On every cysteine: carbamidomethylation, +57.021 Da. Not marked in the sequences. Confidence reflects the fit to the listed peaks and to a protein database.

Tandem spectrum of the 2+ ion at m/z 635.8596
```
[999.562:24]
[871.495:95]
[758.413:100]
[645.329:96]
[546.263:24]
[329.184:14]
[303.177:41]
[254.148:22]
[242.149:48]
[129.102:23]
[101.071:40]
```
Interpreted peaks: [(101.071, "immonium Q"), (242.149, "int. LQ"), (254.148, "b3-H2O"), (303.177, "y3"), (329.184, "int. SLQ"), (546.263, "y5"), (645.329, "y6"), (758.413, "y7"), (871.495, "y8"), (999.562, "y9")]
Leading candidate: ASLQLLVQDAGR (99%)
Formula: C54H95N17O18 | Matched intensity: 96% | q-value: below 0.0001 | Neutral mass: 1269.705 Da

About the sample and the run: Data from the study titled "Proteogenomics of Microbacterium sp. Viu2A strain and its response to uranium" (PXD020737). organism=Microbacterium sp. The sample: strain: Viu2A. Proteolytic enzyme: trypsin. Tandem mass spectra were obtained on Q Exactive HF.